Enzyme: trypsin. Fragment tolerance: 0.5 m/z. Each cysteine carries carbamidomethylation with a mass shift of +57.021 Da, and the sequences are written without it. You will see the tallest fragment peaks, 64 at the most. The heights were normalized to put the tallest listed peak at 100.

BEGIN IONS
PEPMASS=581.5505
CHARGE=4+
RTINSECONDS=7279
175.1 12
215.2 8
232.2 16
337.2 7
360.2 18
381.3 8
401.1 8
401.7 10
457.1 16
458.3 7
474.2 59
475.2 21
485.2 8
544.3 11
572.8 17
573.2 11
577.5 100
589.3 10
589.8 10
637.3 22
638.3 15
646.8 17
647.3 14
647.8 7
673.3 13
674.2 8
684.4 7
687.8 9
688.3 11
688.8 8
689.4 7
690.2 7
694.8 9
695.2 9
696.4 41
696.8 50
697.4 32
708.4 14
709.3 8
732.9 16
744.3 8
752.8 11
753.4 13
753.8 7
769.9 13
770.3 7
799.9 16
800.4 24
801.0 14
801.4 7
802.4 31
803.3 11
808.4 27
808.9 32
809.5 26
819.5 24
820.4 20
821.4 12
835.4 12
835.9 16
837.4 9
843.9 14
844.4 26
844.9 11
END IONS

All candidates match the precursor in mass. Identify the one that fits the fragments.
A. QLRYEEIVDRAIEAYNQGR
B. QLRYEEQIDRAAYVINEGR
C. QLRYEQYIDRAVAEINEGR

A: QLRYEEIVDRAIEAYNQGR. Matched ions (b and y): 19 for A, 10 for B and 6 for C.

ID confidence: secure
Annotation: 175.1 y1, 232.2 y2, 360.2 y3, 474.2 y4, 637.3 y5, 708.4 y6, 837.4 y7, 589.3 y10²⁺, 646.8 y11²⁺, 696.8 y12²⁺, 819.5 b6, 808.9 b13²⁺, 843.9 b14²⁺, 215.2 y2-NH3, 381.3 b3-NH3, 544.3 b4-NH3, 802.4 b6-NH3, 577.5 parent-H2O⁴⁺, 475.2 y4 isotope, 709.3 y6 isotope, 803.3 b6-NH3 isotope